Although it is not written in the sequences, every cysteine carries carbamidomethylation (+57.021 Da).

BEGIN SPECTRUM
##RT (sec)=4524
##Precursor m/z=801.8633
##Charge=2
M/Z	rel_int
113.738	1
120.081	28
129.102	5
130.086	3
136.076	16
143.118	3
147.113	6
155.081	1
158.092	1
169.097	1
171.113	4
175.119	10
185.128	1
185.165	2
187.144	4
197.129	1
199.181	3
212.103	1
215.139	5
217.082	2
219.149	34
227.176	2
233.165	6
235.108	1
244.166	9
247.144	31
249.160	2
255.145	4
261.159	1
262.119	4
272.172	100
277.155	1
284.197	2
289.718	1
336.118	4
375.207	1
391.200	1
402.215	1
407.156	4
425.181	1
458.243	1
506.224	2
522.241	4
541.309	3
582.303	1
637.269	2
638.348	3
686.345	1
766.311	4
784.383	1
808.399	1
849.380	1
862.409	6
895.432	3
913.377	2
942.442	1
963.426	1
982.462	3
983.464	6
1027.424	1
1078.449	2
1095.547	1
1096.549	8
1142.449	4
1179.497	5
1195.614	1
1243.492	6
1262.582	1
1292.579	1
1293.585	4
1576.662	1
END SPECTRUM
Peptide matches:
1) VFITDNFEDM(ox)MPK - 55%
2) VFITDNFEDMM(ox)PK - 40%
Neutral mass: 1601.712 Da
Labelled peaks, assuming the first: y1+ at 147.11 | y2+ at 244.17 | y3+ at 375.21 | y4+ at 522.24 | y5+ at 637.27 | y6+ at 766.31 | y7+ at 913.38 | y8+ at 1027.42 | y9+ at 1142.45 | y10+ at 1243.49 | b2+ at 247.14 | y1-H2O+ at 129.10 | y1-NH3+ at 130.09 | y4-CH4SO+ at 458.24 | y7-CH4SO+ at 849.38 | y8-CH4SO+ at 963.43 | y9-CH4SO+ at 1078.45 | y10-CH4SO+ at 1179.50 | y11-CH4SO+ at 1292.58 | a2+ at 219.15 | immonium F at 120.08

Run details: Enzyme: trypsin. MS used: Q Exactive.